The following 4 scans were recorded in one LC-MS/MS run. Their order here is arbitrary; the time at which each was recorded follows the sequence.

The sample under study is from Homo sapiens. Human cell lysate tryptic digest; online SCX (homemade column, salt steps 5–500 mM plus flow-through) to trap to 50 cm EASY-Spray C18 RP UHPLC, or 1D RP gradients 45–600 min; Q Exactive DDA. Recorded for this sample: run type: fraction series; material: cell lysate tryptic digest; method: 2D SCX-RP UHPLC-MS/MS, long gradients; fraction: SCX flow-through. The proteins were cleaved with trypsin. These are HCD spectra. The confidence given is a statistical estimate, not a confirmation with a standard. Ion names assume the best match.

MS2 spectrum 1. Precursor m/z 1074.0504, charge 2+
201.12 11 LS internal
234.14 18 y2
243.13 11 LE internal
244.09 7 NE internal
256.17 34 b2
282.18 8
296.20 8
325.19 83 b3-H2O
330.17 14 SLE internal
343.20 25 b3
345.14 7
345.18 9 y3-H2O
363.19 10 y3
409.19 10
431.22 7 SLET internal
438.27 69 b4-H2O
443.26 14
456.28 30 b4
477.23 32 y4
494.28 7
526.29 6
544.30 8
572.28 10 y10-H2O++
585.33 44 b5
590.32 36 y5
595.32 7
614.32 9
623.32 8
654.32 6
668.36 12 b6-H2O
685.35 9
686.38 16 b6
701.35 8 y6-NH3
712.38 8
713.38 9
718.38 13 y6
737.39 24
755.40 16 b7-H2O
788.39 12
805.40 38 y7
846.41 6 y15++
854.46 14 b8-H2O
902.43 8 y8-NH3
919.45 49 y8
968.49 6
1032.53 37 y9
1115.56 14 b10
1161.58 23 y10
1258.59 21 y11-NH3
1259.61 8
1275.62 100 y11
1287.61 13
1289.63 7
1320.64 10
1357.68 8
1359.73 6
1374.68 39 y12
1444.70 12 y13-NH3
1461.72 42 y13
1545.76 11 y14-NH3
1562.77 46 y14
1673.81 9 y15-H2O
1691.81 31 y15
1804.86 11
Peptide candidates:
1) (carb)-VLSLETSVNELNSQLNESK [0.99]
Recorded at 171.7 min

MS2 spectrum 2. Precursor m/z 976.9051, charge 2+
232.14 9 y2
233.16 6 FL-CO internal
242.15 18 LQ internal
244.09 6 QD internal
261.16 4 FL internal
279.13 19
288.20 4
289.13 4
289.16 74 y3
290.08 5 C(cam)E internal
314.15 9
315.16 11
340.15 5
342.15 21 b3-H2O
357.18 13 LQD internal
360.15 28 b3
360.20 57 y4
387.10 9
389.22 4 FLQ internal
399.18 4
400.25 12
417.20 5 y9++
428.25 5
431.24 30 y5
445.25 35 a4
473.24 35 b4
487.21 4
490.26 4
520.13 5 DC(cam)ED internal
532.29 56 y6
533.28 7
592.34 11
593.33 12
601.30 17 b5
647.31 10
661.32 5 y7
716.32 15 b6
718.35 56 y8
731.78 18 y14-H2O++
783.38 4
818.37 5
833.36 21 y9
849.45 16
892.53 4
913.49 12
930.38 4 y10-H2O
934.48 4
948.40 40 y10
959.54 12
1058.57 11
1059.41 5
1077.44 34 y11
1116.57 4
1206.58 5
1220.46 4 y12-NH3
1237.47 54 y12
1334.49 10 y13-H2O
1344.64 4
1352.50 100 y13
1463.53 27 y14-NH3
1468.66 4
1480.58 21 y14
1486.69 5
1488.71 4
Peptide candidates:
1) (pyro)-QTFLQDC(cam)EDDGETAAGGR [0.99]
Recorded at 123.8 min

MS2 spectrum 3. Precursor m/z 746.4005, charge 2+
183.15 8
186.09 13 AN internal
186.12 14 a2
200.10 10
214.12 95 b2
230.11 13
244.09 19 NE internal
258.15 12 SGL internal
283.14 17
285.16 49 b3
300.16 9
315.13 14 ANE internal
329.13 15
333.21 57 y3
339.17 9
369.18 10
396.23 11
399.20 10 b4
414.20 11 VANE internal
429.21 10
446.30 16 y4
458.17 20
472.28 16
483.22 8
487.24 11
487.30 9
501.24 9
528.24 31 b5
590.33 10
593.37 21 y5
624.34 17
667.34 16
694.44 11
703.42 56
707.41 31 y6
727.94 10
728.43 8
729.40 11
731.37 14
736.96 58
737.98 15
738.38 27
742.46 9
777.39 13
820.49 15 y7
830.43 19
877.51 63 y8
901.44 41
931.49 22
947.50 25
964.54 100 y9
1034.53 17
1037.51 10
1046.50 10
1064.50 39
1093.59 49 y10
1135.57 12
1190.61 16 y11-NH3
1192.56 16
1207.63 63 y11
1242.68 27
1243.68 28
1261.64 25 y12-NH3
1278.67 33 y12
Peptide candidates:
1) (carb)-AVANESGLNFISVK [0.99]
Recorded at 140.1 min

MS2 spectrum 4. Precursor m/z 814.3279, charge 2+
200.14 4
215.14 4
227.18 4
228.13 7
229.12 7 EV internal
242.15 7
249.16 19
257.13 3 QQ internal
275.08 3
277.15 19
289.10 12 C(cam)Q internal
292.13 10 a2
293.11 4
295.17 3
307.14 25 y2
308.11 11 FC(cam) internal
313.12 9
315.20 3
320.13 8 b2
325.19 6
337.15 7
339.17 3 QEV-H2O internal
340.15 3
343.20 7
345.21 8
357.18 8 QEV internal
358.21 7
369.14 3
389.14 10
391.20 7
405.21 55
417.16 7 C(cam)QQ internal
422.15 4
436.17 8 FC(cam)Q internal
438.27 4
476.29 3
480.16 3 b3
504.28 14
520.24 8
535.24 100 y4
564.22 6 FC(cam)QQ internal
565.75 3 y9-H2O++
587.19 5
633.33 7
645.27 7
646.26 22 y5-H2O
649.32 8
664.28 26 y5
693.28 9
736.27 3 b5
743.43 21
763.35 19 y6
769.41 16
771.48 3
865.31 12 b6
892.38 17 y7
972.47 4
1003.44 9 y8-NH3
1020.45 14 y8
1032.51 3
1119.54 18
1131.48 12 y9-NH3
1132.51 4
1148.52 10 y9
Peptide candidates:
1) (carb)-EFC(cam)QQEVEPMC(cam)K [0.99]
Recorded at 114.2 min